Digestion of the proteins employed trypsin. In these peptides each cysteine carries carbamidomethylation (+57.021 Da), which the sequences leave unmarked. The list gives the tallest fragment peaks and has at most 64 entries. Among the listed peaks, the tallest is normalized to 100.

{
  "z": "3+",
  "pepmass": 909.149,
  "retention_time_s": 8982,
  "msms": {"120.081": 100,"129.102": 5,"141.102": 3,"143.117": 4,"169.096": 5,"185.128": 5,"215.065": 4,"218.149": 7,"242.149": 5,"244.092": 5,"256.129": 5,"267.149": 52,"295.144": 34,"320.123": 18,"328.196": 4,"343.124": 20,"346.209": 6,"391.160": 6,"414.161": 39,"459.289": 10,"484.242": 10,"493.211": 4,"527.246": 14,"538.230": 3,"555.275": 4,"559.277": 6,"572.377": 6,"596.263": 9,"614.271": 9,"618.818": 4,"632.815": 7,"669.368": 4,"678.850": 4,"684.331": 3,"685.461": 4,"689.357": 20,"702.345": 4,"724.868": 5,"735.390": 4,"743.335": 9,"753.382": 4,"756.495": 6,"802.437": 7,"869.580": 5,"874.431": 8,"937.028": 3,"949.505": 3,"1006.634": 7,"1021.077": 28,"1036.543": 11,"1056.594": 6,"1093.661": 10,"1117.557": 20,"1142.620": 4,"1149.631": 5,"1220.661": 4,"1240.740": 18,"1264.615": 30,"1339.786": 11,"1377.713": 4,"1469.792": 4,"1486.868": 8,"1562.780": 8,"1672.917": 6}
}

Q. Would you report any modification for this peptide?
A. Modifications to report: none.

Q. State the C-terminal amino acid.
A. K (lysine).

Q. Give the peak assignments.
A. 120.081 immonium F, 129.102 y(1)-H2O, 141.102 int(AP-CO), 169.096 int(AP), 185.128 int(LA), 218.149 y(2), 242.149 int(LQ), 244.092 int(GDA), 256.129 int(PAS), 267.149 a(2), 295.144 b(2), 320.123 int(FGD), 328.196 y(3)-H2O, 346.209 y(3), 391.160 int(FGDA), 459.289 y(4), 484.242 int(PASLD), 555.275 int(PASLDA), 572.377 y(5), 685.461 y(6), 756.495 y(7), 869.580 y(8), 937.028 y(17)^2+, 1006.634 y(9), 1021.077 y(19)^2+, 1056.594 y(20)^2+, 1093.661 y(10), 1142.620 y(22)^2+, 1240.740 y(11), 1486.868 y(13), 1672.917 y(15)

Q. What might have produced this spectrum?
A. FFFGDAPASLDAFVFSHLALLLQAK
Confidence: almost certain, 99%
Lower-ranked matches: n/a

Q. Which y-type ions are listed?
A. y2, y3, y4, y5, y6, y7, y8, y9, y10, y11, y13, y15, y17, y19, y20 and y22.

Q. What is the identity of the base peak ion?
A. The identity of the m/z 120.081 peak is immonium F: the immonium ion of phenylalanine.

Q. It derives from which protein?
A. Metaxin-1 (Mtx1, P47802), residues 190 to 214.

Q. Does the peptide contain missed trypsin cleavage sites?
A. Zero.